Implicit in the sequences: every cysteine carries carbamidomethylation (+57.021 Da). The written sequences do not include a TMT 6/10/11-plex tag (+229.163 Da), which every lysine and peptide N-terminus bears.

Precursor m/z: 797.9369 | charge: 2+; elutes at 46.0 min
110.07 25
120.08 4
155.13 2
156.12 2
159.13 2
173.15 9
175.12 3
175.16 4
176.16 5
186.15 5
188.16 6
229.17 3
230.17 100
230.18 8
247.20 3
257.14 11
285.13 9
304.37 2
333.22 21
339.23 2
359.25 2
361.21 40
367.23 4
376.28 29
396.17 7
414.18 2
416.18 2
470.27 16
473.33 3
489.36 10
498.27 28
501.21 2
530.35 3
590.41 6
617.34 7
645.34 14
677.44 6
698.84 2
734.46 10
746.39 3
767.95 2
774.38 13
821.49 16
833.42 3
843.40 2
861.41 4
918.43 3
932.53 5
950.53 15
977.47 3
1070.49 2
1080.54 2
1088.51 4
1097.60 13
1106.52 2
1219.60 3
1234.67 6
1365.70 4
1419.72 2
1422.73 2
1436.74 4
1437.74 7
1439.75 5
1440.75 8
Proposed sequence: MHFESGSTLK
ID confidence: secure, 99%
Mods: only the fixed ones; Molecular formula: C65[13C]8H117N15[15N]2O20S; Precursor mass error: +0.1 ppm; Bond coverage: 9 of 9; Neutral mass: 1593.859 Da; Stretches of unproven order: none
Labelled peaks: intact tag = 230.17 | b1 = 361.21 | y1 = 376.28 | b2 = 498.27 | H immonium = 110.07 | a1 = 333.22 | y6 = 821.49 | a2 = 470.27 | y7 = 950.53 | b3 = 645.34 | b4 = 774.38 | y8 = 1097.60 | int HF-CO = 257.14 | y2 = 489.36 | y5 = 734.46 | int HF = 285.13 | a3 = 617.34 | int HFE-H2O = 396.17 | y3 = 590.41 | y9 = 1234.67 | y4 = 677.44 | y7-H2O = 932.53 | b5 = 861.41 | F immonium = 120.08 | b8-H2O = 1088.51 | a4 = 746.39 | b9 = 1219.60 | b6 = 918.43 | a5 = 833.42 | b8 = 1106.52 | y1-NH3 = 359.25 | int HFE = 414.18 | b5-H2O = 843.40 | int HFES = 501.21

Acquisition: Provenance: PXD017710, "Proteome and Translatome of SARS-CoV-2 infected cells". The sample under study is from Homo sapiens. Sample conditions: run type: fraction series; material: cells; fraction: 7. The proteins had been digested by trypsin. The measurements used Q Exactive HF as the mass spectrometer and HCD for fragmentation.